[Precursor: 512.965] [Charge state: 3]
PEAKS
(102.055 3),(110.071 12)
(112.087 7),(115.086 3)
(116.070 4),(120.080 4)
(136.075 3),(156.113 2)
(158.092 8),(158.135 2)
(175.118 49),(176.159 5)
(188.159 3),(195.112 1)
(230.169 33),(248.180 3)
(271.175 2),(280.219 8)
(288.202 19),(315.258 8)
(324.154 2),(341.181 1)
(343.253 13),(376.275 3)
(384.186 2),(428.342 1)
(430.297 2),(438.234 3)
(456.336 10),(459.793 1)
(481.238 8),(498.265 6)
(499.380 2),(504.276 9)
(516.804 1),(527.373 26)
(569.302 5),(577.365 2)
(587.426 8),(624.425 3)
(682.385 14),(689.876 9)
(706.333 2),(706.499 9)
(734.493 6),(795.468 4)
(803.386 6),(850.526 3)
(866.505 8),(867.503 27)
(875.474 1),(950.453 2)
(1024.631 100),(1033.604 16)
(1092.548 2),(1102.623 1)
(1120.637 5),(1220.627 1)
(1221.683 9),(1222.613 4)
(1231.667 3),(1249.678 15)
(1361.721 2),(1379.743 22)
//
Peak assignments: 175.118 = y1; 288.202 = y2; 504.276 = y4; 706.333 = y6; 803.386 = y7; 950.453 = y8; 587.426 = b1; 734.493 = b2; 459.793 = b4^2; 1033.604 = b5; 1120.637 = b6; 1249.678 = b7; 158.092 = y1-NH3; 271.175 = y2-NH3; 1102.623 = b6-H2O; 1231.667 = b7-H2O; 706.499 = a2; 1221.683 = a7; 102.055 = imm E; 112.087 = imm R-NH3; 120.080 = imm F; 230.169 = tag ion
Candidates, best first:
1) [+229.1629]-K[+229.1629]FPSDSELR	very high
PTMs: a TMT 6/10/11-plex tag on the N-terminus and a TMT 6/10/11-plex tag on K1 | Chemical formula: C63[13C]8H115N15[15N]2O20 | Matched intensity: 39% | Bond coverage: 8 of 8 | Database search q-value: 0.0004 | From protein: VWFA domain-containing protein (NEMVEDRAFT_v1g207953, A7S7E3) | Protein positions: 5969-5977 | Observed mass: 1535.873 Da

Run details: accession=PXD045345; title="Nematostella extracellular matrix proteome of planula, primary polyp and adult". The sample was prepared from Nematostella vectensis. Experimental condition: material: decellularized mesoglea (extracellular matrix). Enzyme: trypsin. What were the spectra measured on? Q Exactive.